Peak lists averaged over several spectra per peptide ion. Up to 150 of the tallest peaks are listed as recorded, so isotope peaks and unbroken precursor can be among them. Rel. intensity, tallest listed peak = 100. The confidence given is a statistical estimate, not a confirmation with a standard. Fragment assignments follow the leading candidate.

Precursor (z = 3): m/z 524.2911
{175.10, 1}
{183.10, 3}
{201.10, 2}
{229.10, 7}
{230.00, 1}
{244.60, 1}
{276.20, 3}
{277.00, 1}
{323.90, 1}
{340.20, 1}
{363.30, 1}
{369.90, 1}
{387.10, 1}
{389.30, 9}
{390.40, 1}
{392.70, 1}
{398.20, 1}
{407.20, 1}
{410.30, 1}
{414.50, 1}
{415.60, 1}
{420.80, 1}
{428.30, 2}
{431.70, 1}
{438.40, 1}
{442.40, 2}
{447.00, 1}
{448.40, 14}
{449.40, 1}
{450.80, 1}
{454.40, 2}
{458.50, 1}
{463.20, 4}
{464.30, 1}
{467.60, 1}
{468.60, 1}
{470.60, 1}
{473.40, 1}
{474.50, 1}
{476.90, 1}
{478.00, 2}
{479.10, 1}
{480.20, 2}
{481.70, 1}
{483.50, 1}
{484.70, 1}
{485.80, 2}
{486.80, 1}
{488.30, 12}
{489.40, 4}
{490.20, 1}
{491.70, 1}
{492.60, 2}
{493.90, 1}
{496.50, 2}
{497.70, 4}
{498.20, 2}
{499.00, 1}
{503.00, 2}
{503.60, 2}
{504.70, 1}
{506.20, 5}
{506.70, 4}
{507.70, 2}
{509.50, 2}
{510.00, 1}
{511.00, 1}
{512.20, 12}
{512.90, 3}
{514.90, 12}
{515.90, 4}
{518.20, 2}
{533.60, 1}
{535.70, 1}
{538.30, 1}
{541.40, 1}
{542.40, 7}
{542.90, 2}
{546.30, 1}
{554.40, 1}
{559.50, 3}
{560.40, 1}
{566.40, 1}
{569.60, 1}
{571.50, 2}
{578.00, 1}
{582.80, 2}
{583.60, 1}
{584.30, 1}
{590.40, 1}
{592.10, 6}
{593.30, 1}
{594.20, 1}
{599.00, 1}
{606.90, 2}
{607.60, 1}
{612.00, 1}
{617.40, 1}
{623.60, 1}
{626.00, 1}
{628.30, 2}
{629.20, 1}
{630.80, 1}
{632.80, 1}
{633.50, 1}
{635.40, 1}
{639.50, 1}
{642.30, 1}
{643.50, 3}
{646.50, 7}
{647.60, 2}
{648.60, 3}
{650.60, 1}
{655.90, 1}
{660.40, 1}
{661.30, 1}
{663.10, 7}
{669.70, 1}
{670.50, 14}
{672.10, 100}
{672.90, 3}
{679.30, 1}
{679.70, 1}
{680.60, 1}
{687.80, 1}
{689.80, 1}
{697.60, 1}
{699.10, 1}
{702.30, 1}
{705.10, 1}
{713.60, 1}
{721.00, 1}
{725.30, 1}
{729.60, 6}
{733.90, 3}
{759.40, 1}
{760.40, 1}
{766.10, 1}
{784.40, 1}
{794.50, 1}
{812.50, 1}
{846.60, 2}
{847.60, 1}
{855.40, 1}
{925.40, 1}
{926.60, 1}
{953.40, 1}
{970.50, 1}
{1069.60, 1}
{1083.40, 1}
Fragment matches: y2 +TR at 276.20 | y3 +L at 389.30 | y4 +V at 488.30 | y5 +A at 559.50 | y6 +S at 646.50 | y12++ at 672.10 | y12+++ at 448.40 | y13++ +D at 729.60 | b2 +ID at 229.10 | b8++ at 463.20 | b11++ +SAV at 592.10 | b12++ +L at 648.60 | y12-H2O++ at 663.10 | b11-H2O++ at 582.80 | y3 isotope at 390.40 | y5 isotope at 560.40 | y6 isotope at 647.60
Peptide: IDPYHVSISAVLTR, probability 0.99
Modifications: none
Elemental formula: C71H115N19O21
Monoisotopic mass: 1569.8515 Da
Taxon: Schizosaccharomyces pombe

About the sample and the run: The specimen is from Schizosaccharomyces pombe. MS2 fragmentation method: CID. Fragments were measured at unit resolution, so match them within 0.5 m/z.